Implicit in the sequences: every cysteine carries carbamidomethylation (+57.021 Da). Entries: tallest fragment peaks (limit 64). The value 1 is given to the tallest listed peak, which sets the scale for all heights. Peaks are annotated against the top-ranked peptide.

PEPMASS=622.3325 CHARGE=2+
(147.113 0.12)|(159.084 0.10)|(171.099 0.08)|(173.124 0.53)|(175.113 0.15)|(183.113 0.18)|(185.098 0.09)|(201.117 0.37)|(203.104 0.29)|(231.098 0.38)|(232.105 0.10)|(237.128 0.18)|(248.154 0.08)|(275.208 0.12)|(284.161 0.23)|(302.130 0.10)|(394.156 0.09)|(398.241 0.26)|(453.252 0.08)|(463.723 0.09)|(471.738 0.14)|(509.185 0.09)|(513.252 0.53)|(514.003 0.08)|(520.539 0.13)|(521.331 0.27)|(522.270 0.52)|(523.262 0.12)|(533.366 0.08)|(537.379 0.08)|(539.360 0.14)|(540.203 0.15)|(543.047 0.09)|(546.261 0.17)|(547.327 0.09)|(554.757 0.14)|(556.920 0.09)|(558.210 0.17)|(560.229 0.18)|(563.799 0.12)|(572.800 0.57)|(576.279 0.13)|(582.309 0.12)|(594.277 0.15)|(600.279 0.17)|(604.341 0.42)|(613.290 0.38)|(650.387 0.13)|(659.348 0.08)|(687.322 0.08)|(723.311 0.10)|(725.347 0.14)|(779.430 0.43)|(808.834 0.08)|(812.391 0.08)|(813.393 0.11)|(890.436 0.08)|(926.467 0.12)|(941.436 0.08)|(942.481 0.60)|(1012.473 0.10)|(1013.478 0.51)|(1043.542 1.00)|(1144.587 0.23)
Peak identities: y1+ +K = 147.113; y2+ +K = 275.208; y5+ +EFV = 650.387; y6+ +E = 779.430; y8+ +TY = 1043.542; y8++ = 522.270; y9+ +T = 1144.587; y9++ = 572.800; b5+ = 594.277; b2-H2O+ = 183.113; b3-H2O+ = 284.161
Matches:
1) VTTYEEFVKK [0.99]
Modified residues: none
Chemical formula: C58H90N12O18
Error: +0.7 ppm
Cleavages seen: 6 of 9
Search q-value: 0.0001
Protein: Splicing factor Cactin (TGME49_244380, S8GPP8)
Measured neutral mass: 1242.650 Da
Order not fixed by the main ion series: T3-Y4, E6-V8

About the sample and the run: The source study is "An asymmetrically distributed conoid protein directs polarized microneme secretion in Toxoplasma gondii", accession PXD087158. Sample source (organism): Toxoplasma gondii ME49. Sample conditions: extract: streptavidin enrichment of biotinylated proteins, in-gel tryptic digest. Peptides were produced with trypsin as the protease.